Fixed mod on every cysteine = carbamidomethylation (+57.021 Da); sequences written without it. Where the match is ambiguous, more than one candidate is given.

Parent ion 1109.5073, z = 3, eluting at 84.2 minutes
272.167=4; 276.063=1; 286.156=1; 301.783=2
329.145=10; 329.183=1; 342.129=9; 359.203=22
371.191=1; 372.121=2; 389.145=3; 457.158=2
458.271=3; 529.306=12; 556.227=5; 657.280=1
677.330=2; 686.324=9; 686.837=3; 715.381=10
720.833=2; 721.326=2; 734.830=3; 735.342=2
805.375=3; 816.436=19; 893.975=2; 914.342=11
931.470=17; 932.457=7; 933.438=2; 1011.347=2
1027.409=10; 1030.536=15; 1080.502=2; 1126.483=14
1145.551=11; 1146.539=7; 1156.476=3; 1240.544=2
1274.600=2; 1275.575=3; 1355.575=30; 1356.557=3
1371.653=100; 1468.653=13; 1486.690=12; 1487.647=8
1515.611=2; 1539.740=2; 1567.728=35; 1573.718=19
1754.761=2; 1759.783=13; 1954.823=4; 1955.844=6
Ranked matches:
1. AQEIPHEGAFCDLVWSDPEDVDTWAVSPR - secure, 99%
Formula: C147H212N38O49S | Calculated mass: 3325.4986 Da | Error: +0.4 ppm | Taxon: Sordaria macrospora
Explained peaks: {"y2": 272.167, "y3": 359.203, "y4": 458.271, "y5": 529.306, "y6": 715.381, "y7": 816.436, "y8": 931.470, "y9": 1030.536, "y10": 1145.551, "y11": 1274.600, "y12": 1371.653, "y12^2": 686.324, "y13": 1486.690, "y14": 1573.718, "y15": 1759.783, "b3": 329.145, "b7": 805.375, "b9": 933.438, "b10": 1080.502, "b11": 1240.544, "b12": 1355.575, "b13": 1468.653, "b13^2": 734.830, "b14": 1567.728, "b17": 1955.844, "y12-18^2": 677.330, "y13-17^2": 735.342, "internal-CD": 276.063, "internal-VW": 286.156, "internal-DPE": 342.129, "internal-QEI": 371.191, "internal-CDL": 389.145, "internal-DPED": 457.158, "internal-PEDVD": 556.227}

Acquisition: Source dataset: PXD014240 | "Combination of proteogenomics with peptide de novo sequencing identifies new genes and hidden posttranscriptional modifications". Sample organism: Sordaria macrospora. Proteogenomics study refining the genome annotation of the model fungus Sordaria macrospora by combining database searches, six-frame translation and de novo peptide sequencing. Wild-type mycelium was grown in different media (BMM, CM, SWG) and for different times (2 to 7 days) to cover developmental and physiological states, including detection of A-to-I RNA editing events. Sample conditions: strain: R19027 (wild type); genotype: wild type; genome: PRJNA391581; material: mycelium; time: 7 days; medium: BMM liquid medium; method: trypsin digestion, pH 8. Peptides were generated by digestion with trypsin.